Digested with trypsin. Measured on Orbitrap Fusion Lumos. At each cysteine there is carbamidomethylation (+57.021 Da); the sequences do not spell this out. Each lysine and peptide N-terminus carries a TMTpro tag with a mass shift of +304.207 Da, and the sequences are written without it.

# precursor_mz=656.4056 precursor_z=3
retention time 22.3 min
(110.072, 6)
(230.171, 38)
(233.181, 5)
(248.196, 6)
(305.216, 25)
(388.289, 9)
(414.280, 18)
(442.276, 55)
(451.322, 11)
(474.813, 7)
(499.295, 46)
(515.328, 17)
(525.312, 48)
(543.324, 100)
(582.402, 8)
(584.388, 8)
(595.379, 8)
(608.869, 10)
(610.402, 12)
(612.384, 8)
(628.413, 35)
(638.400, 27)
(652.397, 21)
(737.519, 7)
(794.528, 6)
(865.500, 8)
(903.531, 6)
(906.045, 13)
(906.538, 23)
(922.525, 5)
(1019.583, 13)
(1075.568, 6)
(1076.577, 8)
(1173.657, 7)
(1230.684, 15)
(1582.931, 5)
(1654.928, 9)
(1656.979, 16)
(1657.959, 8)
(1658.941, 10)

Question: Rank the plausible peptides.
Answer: KGPGPGGGVGGSK (confidence 99%)

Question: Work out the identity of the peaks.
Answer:
305.216	cleaved tag
652.397	y4
1230.684	y12
1019.583	y9
451.322	y1
608.869	b8^2+
865.500	y7
595.379	y3
737.519	b1
1173.657	y11
474.813	b4^2+
794.528	b2
922.525	y8

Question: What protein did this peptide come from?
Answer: Arf-GAP domain and FG repeat-containing protein 2 (Agfg2, Q80WC7), residues 7 to 19.

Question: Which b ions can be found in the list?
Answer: b1, b2, b4 and b8.

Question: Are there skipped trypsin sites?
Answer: 1, located after K1.